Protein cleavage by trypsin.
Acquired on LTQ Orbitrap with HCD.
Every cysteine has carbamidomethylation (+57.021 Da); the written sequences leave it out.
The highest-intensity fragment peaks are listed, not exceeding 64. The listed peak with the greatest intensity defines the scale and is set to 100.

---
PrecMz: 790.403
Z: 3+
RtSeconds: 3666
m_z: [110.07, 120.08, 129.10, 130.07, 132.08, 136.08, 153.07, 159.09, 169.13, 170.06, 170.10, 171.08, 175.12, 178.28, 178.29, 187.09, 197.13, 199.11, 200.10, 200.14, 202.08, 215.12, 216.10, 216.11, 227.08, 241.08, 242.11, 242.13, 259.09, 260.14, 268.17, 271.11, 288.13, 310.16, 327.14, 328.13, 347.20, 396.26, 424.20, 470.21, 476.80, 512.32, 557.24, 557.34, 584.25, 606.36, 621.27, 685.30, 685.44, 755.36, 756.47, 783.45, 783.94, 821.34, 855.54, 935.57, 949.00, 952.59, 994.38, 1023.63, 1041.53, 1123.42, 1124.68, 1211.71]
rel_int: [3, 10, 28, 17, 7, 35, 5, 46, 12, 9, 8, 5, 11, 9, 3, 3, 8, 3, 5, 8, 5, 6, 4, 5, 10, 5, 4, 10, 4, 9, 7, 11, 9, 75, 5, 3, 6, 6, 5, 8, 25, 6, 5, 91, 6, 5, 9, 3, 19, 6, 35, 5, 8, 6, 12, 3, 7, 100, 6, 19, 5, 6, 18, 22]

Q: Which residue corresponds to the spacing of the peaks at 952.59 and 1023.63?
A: Observed difference: 71.04. Matching residue: alanine (A). Residue mass: 71.04.

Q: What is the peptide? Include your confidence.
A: WTGETNDK[Biotin]STAPVAKPLATR (prob. 0.90)

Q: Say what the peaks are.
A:
- 175.12: y1
- 347.20: y3
- 557.34: y5
- 685.44: y6
- 756.47: y7
- 855.54: y8
- 952.59: y9
- 476.80: y9++
- 1023.63: y10
- 512.32: y10++
- 1124.68: y11
- 1211.71: y12
- 606.36: y12++
- 783.45: y13++
- 1041.53: y18++
- 288.13: b2
- 935.57: y9-NH3
- 327.14: b3-H2O
- 557.24: b5-H2O
- 260.14: a2
- 169.13: int(PV-CO)
- 197.13: int(PV)
- 200.14: int(AK)
- 216.10: int(TN)
- 268.17: int(APV)
- 396.26: int(PVAK)
- 470.21: int(DK[Biotin])
- 584.25: int(NDK[Biotin])
- 685.30: int(TNDK[Biotin])
- 159.09: Imm-W
- 783.94: y13++ iso1

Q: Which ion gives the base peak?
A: The peak at m/z 952.59 is y9: the last 9 residues (PVAKPLATR), charge 1+.

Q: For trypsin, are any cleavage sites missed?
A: The peptide contains none.

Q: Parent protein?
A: Polycomb protein Suz12 (Suz12, Q80U70), residues 363 to 382.